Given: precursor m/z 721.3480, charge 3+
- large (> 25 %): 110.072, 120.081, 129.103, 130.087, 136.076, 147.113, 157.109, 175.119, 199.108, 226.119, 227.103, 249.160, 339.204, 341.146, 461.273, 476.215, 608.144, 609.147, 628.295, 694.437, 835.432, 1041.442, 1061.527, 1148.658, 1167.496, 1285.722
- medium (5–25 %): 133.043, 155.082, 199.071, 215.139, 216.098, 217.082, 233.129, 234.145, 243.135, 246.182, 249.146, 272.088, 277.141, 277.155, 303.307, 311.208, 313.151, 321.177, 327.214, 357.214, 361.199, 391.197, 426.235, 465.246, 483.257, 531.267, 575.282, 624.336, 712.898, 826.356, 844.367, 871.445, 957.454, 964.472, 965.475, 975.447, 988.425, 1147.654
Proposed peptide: GSPGALSSDSELPENPYSQVK
Chance of being right: 99%
Modifications: none; Theoretical neutral mass: 2161.0175 Da; Mass error: +2.2 ppm; Intensity explained: 44%; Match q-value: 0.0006; Source protein: Cingulin (Cgn, P59242); Residues: 83-103; Taxon: Mus musculus; Measured neutral mass: 2161.022 Da
Assignments: 1061.527 (y9), 136.076 (Y immonium), 226.119 (internal PGA), 835.432 (y7), 341.146 (internal PEN), 129.103 (y1-H2O), 461.273 (y4), 147.113 (y1), 476.215 (internal PYSQ), 339.204 (internal PGAL), 130.087 (y1-NH3), 357.214 (y3-NH3), 624.336 (y5), 313.151 (internal SPGA), 426.235 (internal PGALS), 965.475 (y8 13C), 964.472 (y8), 465.246 (b6-H2O), 246.182 (y2), 575.282 (internal PYSQV), 361.199 (y6^2), 531.267 (y9^2), 988.425 (b11), 483.257 (b6)

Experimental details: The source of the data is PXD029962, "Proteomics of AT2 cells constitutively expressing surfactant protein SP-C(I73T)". The sample was sourced from Mus musculus. Digestion was done with trypsin. Recorded with HCD fragmentation (instrument: Q Exactive HF).